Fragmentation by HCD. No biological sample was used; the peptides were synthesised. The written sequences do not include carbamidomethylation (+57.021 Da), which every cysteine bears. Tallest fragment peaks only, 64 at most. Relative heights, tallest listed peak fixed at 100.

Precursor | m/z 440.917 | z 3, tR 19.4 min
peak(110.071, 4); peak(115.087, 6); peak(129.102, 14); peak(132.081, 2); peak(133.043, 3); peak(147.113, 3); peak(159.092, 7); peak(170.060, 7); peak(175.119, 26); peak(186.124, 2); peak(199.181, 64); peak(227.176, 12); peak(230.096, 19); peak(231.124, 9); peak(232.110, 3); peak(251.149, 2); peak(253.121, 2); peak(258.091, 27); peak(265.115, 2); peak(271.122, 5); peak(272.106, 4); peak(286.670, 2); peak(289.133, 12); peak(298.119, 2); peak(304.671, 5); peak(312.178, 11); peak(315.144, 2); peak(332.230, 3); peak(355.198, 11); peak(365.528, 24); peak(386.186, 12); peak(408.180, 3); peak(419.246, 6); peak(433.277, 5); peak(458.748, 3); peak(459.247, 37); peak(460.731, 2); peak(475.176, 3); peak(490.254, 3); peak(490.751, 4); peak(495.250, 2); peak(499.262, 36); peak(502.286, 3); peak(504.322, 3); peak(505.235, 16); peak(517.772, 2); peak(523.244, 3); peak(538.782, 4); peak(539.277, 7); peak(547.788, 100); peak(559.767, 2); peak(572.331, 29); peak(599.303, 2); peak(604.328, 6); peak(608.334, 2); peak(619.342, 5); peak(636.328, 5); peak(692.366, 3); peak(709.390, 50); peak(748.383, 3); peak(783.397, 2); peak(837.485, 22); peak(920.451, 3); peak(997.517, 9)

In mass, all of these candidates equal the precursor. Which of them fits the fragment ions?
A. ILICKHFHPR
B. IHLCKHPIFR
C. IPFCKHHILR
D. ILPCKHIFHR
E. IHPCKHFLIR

Option D.

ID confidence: 99%
Peak annotations:
immonium H: 110.071
immonium C(cam): 133.043
y_1: 175.119
a_2: 199.181
b_2: 227.176
internal PC-CO: 230.096
internal HI: 251.149
internal PC: 258.091
y_4(2+): 286.670
internal CK: 289.133
y_2: 312.178
y_5(2+): 355.198
y_8(3+): 365.528
internal PCK: 386.186
y_6(2+): 419.246
y_3: 459.247
y_7-NH3(2+): 490.751
y_7(2+): 499.262
internal PCKH: 523.244
y_8-NH3(2+): 539.277
y_8(2+): 547.788
y_4: 572.331
y_9(2+): 604.328
internal PCKHI: 636.328
y_5-NH3: 692.366
y_5: 709.390
internal PCKHIF: 783.397
y_6: 837.485
y_7: 997.517